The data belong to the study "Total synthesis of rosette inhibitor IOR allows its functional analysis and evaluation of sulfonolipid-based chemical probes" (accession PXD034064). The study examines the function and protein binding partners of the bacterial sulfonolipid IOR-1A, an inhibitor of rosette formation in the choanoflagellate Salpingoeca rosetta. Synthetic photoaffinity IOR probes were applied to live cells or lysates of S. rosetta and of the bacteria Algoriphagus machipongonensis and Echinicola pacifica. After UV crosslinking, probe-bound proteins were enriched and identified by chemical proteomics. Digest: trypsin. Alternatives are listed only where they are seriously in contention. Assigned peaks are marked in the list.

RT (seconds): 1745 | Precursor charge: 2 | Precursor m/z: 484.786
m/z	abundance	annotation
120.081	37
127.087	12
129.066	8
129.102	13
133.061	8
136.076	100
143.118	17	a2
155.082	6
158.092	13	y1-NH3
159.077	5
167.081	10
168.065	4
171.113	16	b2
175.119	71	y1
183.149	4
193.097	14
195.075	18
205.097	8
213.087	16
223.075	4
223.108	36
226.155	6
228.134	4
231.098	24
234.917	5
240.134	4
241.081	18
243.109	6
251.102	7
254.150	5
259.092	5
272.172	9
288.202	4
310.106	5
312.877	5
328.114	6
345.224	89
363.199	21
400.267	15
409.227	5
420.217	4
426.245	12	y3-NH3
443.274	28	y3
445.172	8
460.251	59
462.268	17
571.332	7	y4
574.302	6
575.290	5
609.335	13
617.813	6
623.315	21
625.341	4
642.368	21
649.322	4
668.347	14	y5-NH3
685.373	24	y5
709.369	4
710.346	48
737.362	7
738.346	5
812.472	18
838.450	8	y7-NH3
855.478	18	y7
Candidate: IGINQPK[Carbamyl]R
Posterior probability: 90%
Bond coverage: 6 of 7; Protein match: CCT-beta (PTSG_09309, F2UM94); Organism: Salpingoeca rosetta